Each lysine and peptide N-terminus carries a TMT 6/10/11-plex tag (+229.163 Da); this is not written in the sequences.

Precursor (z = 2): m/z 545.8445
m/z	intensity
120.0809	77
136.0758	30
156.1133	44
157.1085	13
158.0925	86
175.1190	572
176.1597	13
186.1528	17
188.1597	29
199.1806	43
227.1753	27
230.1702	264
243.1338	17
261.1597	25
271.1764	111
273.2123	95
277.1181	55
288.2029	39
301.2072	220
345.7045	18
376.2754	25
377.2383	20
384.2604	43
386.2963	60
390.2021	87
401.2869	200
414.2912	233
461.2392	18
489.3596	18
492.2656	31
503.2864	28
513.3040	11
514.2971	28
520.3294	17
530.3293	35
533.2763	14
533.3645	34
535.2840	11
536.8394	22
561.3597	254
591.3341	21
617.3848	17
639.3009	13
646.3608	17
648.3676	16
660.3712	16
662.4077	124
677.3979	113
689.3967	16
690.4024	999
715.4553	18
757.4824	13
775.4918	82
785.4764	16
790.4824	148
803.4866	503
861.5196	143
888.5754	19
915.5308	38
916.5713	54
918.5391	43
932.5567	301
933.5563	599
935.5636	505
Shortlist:
1. AIFELIR: 80%
2. AIFELLR: 15%
Neutral mass: 1089.674 Da
Explained peaks (first sequence): 690.4024 b4, 175.1190 y1, 803.4866 b5, 230.1702 tag ion, 561.3597 b3, 414.2912 b2, 301.2072 b1, 401.2869 y3, 790.4824 y6, 662.4077 a4, 677.3979 y5, 271.1764 y2-NH3, 273.2123 a1, 390.2021 internal-IFE, 158.0925 y1-NH3, 775.4918 a5, 120.0809 Imm-F, 386.2963 a2, 277.1181 internal-FE, 916.5713 b6, 384.2604 y3-NH3, 199.1806 internal-LI-CO, 288.2029 y2, 530.3293 y4, 533.3645 a3, 503.2864 internal-IFEL, 227.1753 internal-LI, 261.1597 internal-IF, 536.8394 parent-H2O^2, 888.5754 a6, 243.1338 internal-EL, 785.4764 b5-H2O, 660.3712 y5-NH3, 157.1085 y1-H2O, 513.3040 y4-NH3

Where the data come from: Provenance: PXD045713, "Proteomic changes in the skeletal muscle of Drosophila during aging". Species sampled: Drosophila melanogaster. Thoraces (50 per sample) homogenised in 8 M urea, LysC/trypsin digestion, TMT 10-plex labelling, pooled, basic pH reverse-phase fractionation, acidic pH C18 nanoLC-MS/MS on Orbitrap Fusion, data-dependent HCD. enzyme=trypsin. Peptides were fragmented with HCD and the spectra were recorded on Orbitrap Fusion.